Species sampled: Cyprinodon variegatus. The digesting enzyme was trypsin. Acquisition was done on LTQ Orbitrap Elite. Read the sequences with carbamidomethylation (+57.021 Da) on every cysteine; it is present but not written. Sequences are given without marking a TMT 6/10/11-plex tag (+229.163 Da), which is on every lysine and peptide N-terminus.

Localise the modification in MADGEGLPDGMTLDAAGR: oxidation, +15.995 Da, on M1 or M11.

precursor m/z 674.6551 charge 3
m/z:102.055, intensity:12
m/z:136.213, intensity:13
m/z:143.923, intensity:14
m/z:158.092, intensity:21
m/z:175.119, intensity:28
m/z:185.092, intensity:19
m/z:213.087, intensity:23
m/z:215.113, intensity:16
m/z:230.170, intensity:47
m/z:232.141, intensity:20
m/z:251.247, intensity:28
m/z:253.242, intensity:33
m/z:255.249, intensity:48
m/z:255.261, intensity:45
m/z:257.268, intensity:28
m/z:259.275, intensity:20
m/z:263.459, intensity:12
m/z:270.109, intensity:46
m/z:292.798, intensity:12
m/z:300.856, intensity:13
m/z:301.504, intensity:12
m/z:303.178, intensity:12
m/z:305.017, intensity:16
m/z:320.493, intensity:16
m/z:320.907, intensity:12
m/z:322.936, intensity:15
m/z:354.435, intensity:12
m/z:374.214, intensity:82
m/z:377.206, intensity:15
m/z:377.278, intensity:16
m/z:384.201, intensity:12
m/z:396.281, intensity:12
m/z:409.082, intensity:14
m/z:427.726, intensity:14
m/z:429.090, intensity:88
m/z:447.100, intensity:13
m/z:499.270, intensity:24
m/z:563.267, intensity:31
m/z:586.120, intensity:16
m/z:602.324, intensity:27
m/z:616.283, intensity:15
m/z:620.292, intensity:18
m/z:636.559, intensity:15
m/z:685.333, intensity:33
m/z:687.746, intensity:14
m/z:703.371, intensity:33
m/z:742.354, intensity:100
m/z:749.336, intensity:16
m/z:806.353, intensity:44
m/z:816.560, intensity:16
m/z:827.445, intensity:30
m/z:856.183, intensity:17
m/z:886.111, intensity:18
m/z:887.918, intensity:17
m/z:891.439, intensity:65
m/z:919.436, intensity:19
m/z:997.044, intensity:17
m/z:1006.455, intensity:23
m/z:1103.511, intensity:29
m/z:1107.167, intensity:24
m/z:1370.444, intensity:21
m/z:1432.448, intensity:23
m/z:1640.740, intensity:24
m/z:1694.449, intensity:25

Judged by b3+ at 563.267, b6+ at 806.353 and y9+ at 891.439, the fit is to M1 and not to M11. Localized to M1: M(ox)ADGEGLPDGMTLDAAGR.

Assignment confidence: confident, 99%
Marked peaks: imm. E (102.055); y1-NH3+ (158.092); y1+ (175.119); y2-NH3+ (215.113); tag ion (230.170); y2+ (232.141); internal PDG (270.109); y3+ (303.178); y4+ (374.214); b1+ (377.206); b3-CH4SO+ (499.270); b3+ (563.267); y6+ (602.324); b4+ (620.292); b5-CH4SO+ (685.333); y7+ (703.371); b6-CH4SO+ (742.354); b5+ (749.336); b6+ (806.353); y9+ (891.439); b7+ (919.436); y10+ (1006.455); y11+ (1103.511)